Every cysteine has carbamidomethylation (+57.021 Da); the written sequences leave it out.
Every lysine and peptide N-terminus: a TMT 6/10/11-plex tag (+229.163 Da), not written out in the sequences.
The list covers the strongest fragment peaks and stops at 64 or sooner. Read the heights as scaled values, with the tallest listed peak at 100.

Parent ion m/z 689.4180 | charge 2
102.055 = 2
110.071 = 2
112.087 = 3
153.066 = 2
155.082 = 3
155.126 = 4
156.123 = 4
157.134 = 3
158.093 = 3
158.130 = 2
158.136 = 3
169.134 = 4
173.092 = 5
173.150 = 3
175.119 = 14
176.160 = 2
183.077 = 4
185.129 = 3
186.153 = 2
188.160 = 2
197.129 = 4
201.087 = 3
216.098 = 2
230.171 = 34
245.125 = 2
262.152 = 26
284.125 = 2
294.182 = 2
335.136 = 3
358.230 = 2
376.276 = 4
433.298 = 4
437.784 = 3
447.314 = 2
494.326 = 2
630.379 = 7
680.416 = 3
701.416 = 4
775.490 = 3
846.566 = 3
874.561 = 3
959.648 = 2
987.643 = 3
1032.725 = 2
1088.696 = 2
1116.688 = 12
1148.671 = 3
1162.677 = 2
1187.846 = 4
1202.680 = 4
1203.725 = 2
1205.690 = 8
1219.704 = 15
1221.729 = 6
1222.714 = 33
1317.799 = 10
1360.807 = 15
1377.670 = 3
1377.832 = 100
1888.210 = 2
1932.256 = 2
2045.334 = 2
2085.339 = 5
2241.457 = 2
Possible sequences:
1. GMKVIESR (prob. 98%)
Precursor error: -0.1 ppm
Bonds covered: 5 of 7
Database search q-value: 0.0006
Protein: Tropomyosin alpha-1 chain (TPM1, P09493)
Measured neutral mass: 1376.821 Da
Stretches of unproven order: G1-K3
Marked peaks: imm. E = 102.055 | imm. R-NH3 = 112.087 | y(1)-NH3 = 158.093 | y(1) = 175.119 | intact tag = 230.171 | y(2)-NH3 = 245.125 | y(2) = 262.152 | b(4)++ = 437.784 | b(5)++ = 494.326 | parent-H2O++ = 680.416 | b(3) = 775.490 | a(4) = 846.566 | b(4) = 874.561 | a(5) = 959.648 | b(5) = 987.643 | a(6) = 1088.696 | b(6) = 1116.688 | b(7) = 1203.725 | parent = 1377.832

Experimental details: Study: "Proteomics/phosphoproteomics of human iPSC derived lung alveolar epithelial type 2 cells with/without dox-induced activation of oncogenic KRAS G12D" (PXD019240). This one is from Homo sapiens. The sample: strain: iPSC line with NKX2-1 GFP and SFTPC tdTomato reporters; material: iPSC-derived alveolar epithelial type 2 cells; genotype: doxycycline-inducible KRAS G12D in AAVS1; extract: whole proteome; tmt mix: doxycycline vs vehicle. Proteins were digested with trypsin. Recorded on Q Exactive HF-X. Charge deconvolution was applied to those fragments whose charge was readable.